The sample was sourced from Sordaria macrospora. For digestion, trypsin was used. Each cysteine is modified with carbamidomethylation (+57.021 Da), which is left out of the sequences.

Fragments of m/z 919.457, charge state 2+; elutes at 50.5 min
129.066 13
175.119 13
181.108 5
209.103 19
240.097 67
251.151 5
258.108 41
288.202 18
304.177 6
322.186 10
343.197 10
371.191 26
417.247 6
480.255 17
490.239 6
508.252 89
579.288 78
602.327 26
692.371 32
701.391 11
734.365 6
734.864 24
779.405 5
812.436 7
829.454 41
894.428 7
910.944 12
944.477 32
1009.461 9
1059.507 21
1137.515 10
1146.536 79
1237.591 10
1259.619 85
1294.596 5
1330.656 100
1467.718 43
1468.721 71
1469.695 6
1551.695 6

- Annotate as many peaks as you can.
  m/z 175.119: y_1
m/z 181.108: int. HA-CO
m/z 209.103: int. HA
m/z 240.097: b_2-H2O
m/z 251.151: int. IH
m/z 258.108: b_2
m/z 288.202: y_2
m/z 322.186: int. IHA
m/z 343.197: a_3
m/z 371.191: b_3
m/z 417.247: y_3
m/z 480.255: a_4
m/z 490.239: b_4-H2O
m/z 508.252: b_4
m/z 579.288: b_5
m/z 602.327: y_5
m/z 692.371: b_6
m/z 701.391: y_6
m/z 734.365: y_13++
m/z 779.405: b_7
m/z 812.436: y_7-NH3
m/z 829.454: y_7
m/z 894.428: b_8
m/z 910.944: p-NH3++
m/z 944.477: y_8
m/z 1009.461: b_9
m/z 1059.507: y_9
m/z 1137.515: b_10
m/z 1146.536: y_10
m/z 1259.619: y_11
m/z 1330.656: y_12
m/z 1467.718: y_13
m/z 1468.721: y_13 isotope

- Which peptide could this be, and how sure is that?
  [Acetyl]-SQIHALSDDQVGQELR [99%]

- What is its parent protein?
  Vacuolar ATP synthase subunit E (SMACR_05215, A0A8S8ZQT9), residues 2 to 17.

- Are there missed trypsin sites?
  No missed sites.

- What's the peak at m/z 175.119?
  m/z: 175.119 | Ion: y_1 | Description: the last residue (R), charge 1+